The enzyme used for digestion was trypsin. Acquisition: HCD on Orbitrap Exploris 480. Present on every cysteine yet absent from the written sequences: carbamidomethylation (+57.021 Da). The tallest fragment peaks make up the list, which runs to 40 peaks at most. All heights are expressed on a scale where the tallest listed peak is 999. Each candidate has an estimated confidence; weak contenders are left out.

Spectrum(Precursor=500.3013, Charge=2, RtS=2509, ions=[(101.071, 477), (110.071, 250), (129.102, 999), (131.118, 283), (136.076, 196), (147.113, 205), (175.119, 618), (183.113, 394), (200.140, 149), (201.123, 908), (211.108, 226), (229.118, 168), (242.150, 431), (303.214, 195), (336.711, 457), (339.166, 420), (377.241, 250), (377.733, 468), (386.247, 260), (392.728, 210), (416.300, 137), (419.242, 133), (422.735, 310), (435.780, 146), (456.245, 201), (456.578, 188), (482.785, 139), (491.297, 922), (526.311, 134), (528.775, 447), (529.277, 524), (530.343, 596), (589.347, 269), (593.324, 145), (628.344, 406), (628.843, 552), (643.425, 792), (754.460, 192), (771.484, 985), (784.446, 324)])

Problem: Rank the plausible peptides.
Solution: EVQLNIKR, 0.99

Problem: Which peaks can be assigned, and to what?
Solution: 101.071: immonium Q, 175.119: y1, 201.123: a2, 211.108: b2-18, 229.118: b2, 242.150: internal QL, 303.214: y2, 339.166: b3-18, 377.733: y6-17^2+, 386.247: y6^2+, 416.300: y3, 435.780: y7^2+, 491.297: precursor-18^2+, 530.343: y4, 643.425: y5, 754.460: y6-17, 771.484: y6